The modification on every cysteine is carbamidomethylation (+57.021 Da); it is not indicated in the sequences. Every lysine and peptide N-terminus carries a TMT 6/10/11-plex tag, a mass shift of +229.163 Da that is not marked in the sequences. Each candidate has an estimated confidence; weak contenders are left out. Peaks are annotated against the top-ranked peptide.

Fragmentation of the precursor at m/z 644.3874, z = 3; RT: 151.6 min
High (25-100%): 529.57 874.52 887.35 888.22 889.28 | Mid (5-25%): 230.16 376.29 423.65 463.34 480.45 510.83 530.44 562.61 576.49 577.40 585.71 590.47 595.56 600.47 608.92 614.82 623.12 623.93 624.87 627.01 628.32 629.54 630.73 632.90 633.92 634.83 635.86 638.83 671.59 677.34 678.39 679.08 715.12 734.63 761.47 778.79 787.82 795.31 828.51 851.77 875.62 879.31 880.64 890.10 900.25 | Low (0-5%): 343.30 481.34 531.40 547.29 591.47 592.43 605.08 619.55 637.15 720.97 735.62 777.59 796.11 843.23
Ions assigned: 376.29 [y1+ +K] | 463.34 [y2+ +S] | 576.49 [y3+ +L] | 761.47 [y5+ +GQ] | 874.52 [y6+ +L] | 671.59 [y10++] | 795.31 [y12++ +GW[Trp->Kynurenin]] | 343.30 [b1+ +L] | 590.47 [b3+ +GW[Trp->Kynurenin]] | 529.57 [b7++] | 585.71 [b8++ +L] | 614.82 [b9++ +G] | 828.51 [b5-NH3+] | 577.40 [y3+ M+1]
Best hit: LGW[Trp->Kynurenin]VRPDLGQLSK
ID confidence: 0.85
Not ruled out: another sequence or form 0.15
Formula: C82[13C]8H149N21[15N]2O23
Precursor error: -0.1 ppm
Bonds covered: 8 of 12
Protein match: NADH dehydrogenase [ubiquinone] 1 alpha subcomplex subunit 8 (Ndufa8, Q9DCJ5)
Precursor neutral mass: 1930.140 Da
Residues whose order the peaks leave open: G2-W3, V4-D7

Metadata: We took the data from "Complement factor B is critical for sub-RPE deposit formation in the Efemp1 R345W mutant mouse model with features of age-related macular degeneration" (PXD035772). The sample material stems from Mus musculus. The study tests whether alternative complement pathway factor B (Cfb) is needed for sub-RPE deposit formation in Efemp1 R345W knock-in mice, a model with features of age-related macular degeneration. Eye proteomes from aged mice of different genotypes were compared by TMT11 multiplexed quantitative proteomics. All runs are fractions of one pooled labelled sample. The proteins underwent trypsin digestion. Spectra were recorded on Orbitrap Fusion Lumos using CID fragmentation. MS2 resolution: low (0.5 m/z tolerance).